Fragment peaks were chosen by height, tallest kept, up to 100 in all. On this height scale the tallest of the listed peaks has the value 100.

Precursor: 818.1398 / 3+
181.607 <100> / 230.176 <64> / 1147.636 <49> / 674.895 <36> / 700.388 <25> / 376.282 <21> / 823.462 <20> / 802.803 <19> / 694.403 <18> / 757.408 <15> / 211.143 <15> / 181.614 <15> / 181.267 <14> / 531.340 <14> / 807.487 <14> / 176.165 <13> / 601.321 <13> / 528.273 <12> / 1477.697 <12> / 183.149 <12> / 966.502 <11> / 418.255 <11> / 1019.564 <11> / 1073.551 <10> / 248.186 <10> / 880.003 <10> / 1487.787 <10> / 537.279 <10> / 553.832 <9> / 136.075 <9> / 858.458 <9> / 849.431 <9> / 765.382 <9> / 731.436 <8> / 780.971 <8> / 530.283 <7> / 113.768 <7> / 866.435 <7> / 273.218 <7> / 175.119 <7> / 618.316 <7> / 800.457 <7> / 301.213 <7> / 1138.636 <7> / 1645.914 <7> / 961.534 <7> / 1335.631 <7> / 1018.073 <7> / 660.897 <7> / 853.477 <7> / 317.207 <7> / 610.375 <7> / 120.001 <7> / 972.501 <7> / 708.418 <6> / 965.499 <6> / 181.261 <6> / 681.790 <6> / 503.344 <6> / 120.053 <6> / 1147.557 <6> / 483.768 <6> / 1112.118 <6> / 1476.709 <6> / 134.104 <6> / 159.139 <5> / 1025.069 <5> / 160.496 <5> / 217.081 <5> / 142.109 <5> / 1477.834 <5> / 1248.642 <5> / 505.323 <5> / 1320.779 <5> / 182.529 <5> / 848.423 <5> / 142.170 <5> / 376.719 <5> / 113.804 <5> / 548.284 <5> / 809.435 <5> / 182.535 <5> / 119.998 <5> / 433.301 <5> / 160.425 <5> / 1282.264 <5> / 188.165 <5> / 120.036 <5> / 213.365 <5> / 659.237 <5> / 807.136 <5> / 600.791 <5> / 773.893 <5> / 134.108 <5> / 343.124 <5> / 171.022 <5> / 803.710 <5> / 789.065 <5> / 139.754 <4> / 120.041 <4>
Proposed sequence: [TMT6plex]-STLYLPDT[Formyl]AK[TMT6plex]EELEK[TMT6plex]
Posterior probability: 85%
Other possibilities: another sequence or form (confidence 15%)
Elemental formula: C102[13C]12H185N20[15N]3O35; Backbone bonds with an ion: 9 of 14; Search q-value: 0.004; From protein: Galactofuranose-binding protein YtfQ (ytfQ, P39325); Residues: 298-312; Organism: Escherichia coli; Precursor neutral mass: 2451.398 Da; Residues whose order the peaks leave open: P6-D7, T8-E11, E12-L13
Marked peaks: 376.282 = y1 | 505.323 = y2 | 1645.914 = y10 | 823.462 = y10 2+ | 880.003 = y11 2+ | 961.534 = y12 2+ | 1018.073 = y13 2+ | 317.207 = b1 | 418.255 = b2 | 531.340 = b3 | 694.403 = b4 | 807.487 = b5 | 1019.564 = b7 | 853.477 = b11 2+ | 708.418 = y8-H2O 2+ | 503.344 = a3 | 136.075 = Y immonium

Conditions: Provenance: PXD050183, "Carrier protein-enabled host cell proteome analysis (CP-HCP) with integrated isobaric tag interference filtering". Sample: Escherichia coli. Sample details: strain: DH5-alpha; material: cell lysate digest; medium: LB broth. Proteins were cut into peptides with trypsin. Setup: Orbitrap Fusion, HCD.